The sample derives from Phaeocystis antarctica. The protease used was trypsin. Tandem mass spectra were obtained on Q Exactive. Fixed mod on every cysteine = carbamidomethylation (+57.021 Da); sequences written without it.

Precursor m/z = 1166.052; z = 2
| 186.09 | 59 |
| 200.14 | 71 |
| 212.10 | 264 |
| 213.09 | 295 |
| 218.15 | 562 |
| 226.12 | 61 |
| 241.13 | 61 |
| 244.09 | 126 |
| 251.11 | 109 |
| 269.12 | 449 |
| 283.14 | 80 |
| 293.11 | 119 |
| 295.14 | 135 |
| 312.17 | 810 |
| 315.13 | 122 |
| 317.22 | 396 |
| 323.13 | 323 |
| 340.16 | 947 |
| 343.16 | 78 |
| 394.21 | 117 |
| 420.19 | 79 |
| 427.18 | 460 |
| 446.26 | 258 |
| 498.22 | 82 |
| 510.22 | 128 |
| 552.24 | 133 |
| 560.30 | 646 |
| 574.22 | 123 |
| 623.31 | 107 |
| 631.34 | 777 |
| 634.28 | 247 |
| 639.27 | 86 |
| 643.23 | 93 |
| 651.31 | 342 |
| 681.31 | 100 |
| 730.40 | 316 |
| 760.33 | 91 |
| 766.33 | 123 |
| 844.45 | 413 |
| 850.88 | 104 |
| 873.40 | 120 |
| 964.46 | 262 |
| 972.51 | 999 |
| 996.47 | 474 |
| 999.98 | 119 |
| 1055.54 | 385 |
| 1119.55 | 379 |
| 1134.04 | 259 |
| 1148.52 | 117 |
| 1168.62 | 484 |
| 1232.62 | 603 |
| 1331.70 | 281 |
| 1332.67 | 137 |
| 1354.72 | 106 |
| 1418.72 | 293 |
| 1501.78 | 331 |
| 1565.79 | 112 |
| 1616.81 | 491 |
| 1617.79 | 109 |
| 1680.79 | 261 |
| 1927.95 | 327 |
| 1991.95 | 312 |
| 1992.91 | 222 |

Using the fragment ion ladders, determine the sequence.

The precursor at m/z 1166.052, charge 2+, has a neutral mass of 2330.089 Da.

Stepping through the y ions from the C-terminus, beginning from water plus a proton (19.018):
y2 218.15: +199.13 = a gap (could be A + K, in either order)
y3 317.22: +99.07 = V
y4 446.26: +129.04 = E
y5 560.30: +114.04 = N
y6 631.34: +71.04 = A
y7 730.40: +99.06 = V
y8 844.45: +114.05 = N
y 972.51: +128.06 = a gap (could be Q, or A + G, in either order)
y 1119.55: +147.04 = M(+15.99)
y 1232.62: +113.07 = L/I
y 1331.70: +99.08 = V
y 1418.72: +87.02 = S
y 1680.79: +262.07 = a gap (could be D + M(+15.99), or M + M, in either order)
y 1991.95: +311.16 = a stretch of undetermined residues
Step from the final y ion to the whole peptide (MH+): 339.15 = a stretch of undetermined residues

b-ion ladder, read starting at the N-terminus, from a single proton (1.007):
b 269.12: +268.11 = a gap (could be H + M, in either order)
b 340.16: +71.04 = A
b 552.24: +212.08 = a gap (could be D + P, in either order)
b 651.31: +99.07 = V
b 766.33: +115.02 = D

Joining the ladders at b 766.33 and y 1418.72: 147.05 = M(+15.99)

Putting the steps together: (268.11 Da)A(212.08 Da)VDM[Oxidation]SVLM[Oxidation](128.06 Da)NVANEV(199.13 Da). This is not a full sequence. Any L could be I.

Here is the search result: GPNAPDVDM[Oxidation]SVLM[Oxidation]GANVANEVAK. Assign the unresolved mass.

- GPN: calculated 268.117, observed 268.11
- PD: calculated 212.080, observed 212.08
- GA: calculated 128.059, observed 128.06
- AK: calculated 199.132, observed 199.13
Peptide mass: 2330.088 Da (calculated).

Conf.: 0.99
Marked peaks: y2 (218.15), y3 (317.22), y4 (446.26), y5 (560.30), y6 (631.34), y7 (730.40), y8 (844.45), y10 (972.51), y11 (1119.55), y12 (1232.62), y13 (1331.70), y14 (1418.72), y16 (1680.79), y19 (1991.95), y19^2 (996.47), b3 (269.12), b4 (340.16), b6 (552.24), b7 (651.31), b8 (766.33), y2-H2O (200.14), y11-CH4SO (1055.54), y12-CH4SO (1168.62), y14-CH4SO (1354.72), y19-CH4SO (1927.95), b3-H2O (251.11), b4-NH3 (323.13), b5-NH3 (420.19), b7-NH3 (634.28), a3 (241.13), a4 (312.17), a7 (623.31), prec-CH4SO^2 (1134.04), int(NA) (186.09), int(PN) (212.10), int(PD) (213.09), int(NE) (244.09), int(PNA) (283.14), int(ANE) (315.13), int(NEV) (343.16), int(PDVD) (427.18), int(PDVDM[Oxidation]) (574.22)